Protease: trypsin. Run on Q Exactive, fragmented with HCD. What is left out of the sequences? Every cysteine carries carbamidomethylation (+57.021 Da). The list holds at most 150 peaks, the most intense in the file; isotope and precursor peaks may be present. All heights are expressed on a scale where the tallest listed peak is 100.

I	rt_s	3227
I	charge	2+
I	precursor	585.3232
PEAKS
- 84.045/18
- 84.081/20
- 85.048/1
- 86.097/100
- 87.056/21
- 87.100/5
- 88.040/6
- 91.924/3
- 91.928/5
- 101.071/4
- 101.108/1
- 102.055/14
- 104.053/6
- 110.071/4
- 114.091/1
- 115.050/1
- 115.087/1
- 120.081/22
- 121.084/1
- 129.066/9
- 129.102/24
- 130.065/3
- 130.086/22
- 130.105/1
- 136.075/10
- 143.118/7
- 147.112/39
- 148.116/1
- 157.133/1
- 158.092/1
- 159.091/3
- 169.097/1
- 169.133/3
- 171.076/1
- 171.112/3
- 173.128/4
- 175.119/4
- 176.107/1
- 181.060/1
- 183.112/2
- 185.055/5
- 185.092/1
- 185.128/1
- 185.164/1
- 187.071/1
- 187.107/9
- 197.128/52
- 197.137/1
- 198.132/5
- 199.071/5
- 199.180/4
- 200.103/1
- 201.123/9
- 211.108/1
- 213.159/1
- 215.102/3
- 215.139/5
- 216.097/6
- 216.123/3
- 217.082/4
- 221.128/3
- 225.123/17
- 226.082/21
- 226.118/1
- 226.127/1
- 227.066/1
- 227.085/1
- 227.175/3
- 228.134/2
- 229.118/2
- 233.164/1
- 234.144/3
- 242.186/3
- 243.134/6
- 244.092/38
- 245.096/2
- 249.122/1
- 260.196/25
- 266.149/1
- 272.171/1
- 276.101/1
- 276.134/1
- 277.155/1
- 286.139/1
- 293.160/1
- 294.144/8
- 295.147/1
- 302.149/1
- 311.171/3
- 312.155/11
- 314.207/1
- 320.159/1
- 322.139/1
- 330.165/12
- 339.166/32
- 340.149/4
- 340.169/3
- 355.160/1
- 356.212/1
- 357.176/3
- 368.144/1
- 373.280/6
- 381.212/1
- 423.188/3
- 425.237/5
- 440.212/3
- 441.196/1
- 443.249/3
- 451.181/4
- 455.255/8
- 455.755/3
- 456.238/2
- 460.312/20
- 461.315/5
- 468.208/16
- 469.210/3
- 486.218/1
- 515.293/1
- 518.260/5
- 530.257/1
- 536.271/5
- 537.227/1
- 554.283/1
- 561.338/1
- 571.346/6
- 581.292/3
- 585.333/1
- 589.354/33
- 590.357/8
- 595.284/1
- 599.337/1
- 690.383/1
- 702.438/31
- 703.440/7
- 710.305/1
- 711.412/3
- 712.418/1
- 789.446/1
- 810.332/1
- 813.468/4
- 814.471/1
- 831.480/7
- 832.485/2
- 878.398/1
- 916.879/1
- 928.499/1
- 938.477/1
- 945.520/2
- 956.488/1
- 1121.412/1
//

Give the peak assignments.
147.112 → y1+
260.196 → y2+
373.280 → y3+
460.312 → y4+
589.354 → y5+
702.438 → y6+
831.480 → y7+
945.520 → y8+
225.123 → b2+
339.166 → b3+
468.208 → b4+
581.292 → b5+
129.102 → y1-H2O+
130.086 → y1-NH3+
242.186 → y2-H2O+
571.346 → y5-H2O+
813.468 → y7-H2O+
928.499 → y8-NH3+
322.139 → b3-NH3+
451.181 → b4-NH3+
84.045 → a1+
197.128 → a2+
311.171 → a3+
440.212 → a4+
173.128 → int(SL-CO)
183.112 → int(SL-H2O)
199.071 → int(ES-H2O)
199.180 → int(LL-CO)
201.123 → int(SL)
215.139 → int(EI-CO)
216.097 → int(NE-CO)
217.082 → int(ES)
226.082 → int(NE-H2O)
227.175 → int(LL)
228.134 → int(IN)
243.134 → int(EI)
244.092 → int(NE)
312.155 → int(IES-H2O)
314.207 → int(SLL)
330.165 → int(IES)
357.176 → int(INE)
443.249 → int(IESL)
486.218 → int(NEIE)
84.081 → imm(K-NH3)
86.097 → imm(L/I)
87.056 → imm(N)
101.071 → imm(Q)
101.108 → imm(K)
102.055 → imm(E)
85.048 → a1+ iso1
87.100 → imm(L/I) iso1
130.105 → y1-H2O+ iso1
148.116 → y1+ iso1
198.132 → a2+ iso1
226.127 → b2+ iso1
245.096 → int(NE) iso1
340.169 → b3+ iso1
461.315 → y4+ iso1
469.210 → b4+ iso1
590.357 → y5+ iso1
703.440 → y6+ iso1
814.471 → y7-H2O+ iso1
832.485 → y7+ iso1

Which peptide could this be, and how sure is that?
[-17.0265]-QINEIESLLK
Probability correct: 99%

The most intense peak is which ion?
m/z 86.097 represents imm(L/I), namely the immonium ion of leucine or isoleucine.

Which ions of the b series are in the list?
b2, b3, b4 and b5.